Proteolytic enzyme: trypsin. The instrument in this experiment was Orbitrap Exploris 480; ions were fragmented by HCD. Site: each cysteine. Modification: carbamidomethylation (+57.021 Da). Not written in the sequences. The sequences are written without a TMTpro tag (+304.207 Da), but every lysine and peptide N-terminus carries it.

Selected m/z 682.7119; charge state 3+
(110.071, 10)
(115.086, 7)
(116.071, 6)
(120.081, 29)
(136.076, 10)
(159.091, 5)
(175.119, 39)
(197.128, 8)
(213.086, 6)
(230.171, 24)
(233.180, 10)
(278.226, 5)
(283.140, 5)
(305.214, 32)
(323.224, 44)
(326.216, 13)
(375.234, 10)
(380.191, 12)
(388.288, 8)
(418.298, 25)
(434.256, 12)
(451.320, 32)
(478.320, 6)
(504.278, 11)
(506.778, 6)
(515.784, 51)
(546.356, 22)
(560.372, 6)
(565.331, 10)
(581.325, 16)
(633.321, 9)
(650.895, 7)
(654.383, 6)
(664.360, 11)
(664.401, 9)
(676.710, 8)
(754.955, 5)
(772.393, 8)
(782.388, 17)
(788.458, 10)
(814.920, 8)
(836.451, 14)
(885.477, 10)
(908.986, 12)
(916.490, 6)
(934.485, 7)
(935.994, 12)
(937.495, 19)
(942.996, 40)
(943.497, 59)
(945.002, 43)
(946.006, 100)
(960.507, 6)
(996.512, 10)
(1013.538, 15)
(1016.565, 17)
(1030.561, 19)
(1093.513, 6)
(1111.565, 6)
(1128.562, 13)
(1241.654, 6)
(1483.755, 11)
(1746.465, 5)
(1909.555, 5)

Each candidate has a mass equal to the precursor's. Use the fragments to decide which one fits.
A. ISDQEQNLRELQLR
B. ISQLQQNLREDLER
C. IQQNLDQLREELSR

Option C. Counting the matched b and y ions gives 3 for A, 3 for B and 12 for C.

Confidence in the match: secure
Labelled peaks:
175.119 → y(1)
305.214 → intact tag
375.234 → y(3)
418.298 → b(1)
504.278 → y(4)
506.778 → y(8)-H2O^2
515.784 → y(8)^2
546.356 → b(2)
633.321 → y(5)
676.710 → p-H2O^3
772.393 → y(6)-NH3
788.458 → b(4)
814.920 → y(13)^2
836.451 → b(11)^2
885.477 → y(7)-NH3
1013.538 → y(8)-NH3
1016.565 → b(6)
1030.561 → y(8)
1128.562 → y(9)-NH3
1241.654 → y(10)-NH3
1483.755 → y(12)-NH3